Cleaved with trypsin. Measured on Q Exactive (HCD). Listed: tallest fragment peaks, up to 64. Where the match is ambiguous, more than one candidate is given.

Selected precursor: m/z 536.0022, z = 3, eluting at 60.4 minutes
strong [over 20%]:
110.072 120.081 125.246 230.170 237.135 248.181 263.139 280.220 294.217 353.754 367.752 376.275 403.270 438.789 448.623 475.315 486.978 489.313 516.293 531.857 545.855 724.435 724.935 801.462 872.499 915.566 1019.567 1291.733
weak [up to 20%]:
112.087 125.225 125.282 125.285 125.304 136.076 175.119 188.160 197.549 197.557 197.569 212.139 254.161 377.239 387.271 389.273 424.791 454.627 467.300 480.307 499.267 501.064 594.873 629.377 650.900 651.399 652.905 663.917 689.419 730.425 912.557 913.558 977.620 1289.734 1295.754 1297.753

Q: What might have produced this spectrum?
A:
- (+229.16)-K(+229.16)FAATIPRPF: 99%

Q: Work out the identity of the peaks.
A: 263.139: y2; 516.293: y4; 629.377: y5; 730.425: y6; 801.462: y7; 872.499: y8; 1019.567: y9; 294.217: b1(2+); 367.752: b2(2+); 403.270: b3(2+); 438.789: b4(2+); 977.620: b5; 489.313: b5(2+); 545.855: b6(2+); 499.267: y4-NH3; 480.307: b5-H2O(2+); 663.917: b8-NH3(2+); 112.087: imm(R-NH3); 120.081: imm(F); 230.170: whole tag

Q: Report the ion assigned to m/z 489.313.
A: Identity of m/z 489.313: b5(2+) - the first 5 residues (KFAAT), charge 2+.